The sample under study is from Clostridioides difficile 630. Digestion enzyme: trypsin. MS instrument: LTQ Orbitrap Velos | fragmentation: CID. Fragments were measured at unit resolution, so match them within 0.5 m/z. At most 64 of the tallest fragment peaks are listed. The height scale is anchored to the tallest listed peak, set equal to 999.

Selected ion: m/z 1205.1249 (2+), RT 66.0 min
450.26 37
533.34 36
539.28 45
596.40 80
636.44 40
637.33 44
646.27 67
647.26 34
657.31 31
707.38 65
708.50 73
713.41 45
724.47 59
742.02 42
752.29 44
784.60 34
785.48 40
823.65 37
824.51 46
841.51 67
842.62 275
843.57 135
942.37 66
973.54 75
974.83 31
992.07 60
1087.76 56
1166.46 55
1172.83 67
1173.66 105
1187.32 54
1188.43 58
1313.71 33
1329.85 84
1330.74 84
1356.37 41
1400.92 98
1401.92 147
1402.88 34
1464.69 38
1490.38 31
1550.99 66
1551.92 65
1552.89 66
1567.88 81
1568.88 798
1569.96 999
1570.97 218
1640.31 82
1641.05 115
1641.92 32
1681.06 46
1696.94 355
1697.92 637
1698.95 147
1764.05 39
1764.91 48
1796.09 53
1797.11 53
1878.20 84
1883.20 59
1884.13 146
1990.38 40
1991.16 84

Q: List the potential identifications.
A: GLADAVSVGAPAAQNNMPVILADSK
Confidence: firm
Next best: none

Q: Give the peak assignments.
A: 1568.88 (y15+), 1696.94 (y17+), 842.62 (y8+), 843.57 (y8+ isotope), 1400.92 (y13+), 1330.74 (y12+ isotope), 1329.85 (y12+), 1567.88 (b17+), 596.40 (b7-H2O+), 973.54 (y9+), 841.51 (b10+), 942.37 (y19++), 1883.20 (y19+), 1087.76 (y10+), 1797.11 (y18+ isotope), 1796.09 (y18+), 1764.91 (b19+ isotope), 713.41 (b8+), 752.29 (b9-H2O+), 1990.38 (b21+), 1764.05 (b19+), 823.65 (b10-H2O+), 533.34 (y5+)